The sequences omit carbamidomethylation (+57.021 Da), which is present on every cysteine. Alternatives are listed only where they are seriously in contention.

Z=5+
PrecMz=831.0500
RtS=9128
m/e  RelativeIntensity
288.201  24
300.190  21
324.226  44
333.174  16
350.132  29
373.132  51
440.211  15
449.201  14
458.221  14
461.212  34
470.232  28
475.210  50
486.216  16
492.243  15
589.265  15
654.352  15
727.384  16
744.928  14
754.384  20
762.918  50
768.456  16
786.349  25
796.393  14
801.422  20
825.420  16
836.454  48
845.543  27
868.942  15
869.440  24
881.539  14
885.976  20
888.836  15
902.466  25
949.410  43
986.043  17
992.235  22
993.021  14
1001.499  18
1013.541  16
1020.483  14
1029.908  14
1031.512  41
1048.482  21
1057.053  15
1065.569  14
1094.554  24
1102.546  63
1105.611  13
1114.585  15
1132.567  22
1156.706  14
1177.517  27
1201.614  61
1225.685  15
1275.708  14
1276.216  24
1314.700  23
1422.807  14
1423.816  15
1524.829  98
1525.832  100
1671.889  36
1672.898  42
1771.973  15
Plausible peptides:
1. VM(ox)DRPGNYVEPTIITGLAHDALIVHTETFVPILYVLK [low, 60%]
Marked peaks: b8++ 475.210, b8 949.410, y7 845.543, b10 1177.517, b7 786.349, y23++ M+1 1276.216, y27+++ 992.235, b9 1048.482, b10++ 589.265, y12 M+1 1423.816, y12 1422.807, a9 1020.483, y23++ 1275.708

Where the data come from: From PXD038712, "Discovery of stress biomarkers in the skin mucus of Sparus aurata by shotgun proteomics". Organism: Sparus aurata. Experimental condition: material: skin mucus; treatment: hypoxia. Proteins were digested with trypsin. Measurements were performed with Q Exactive as the instrument.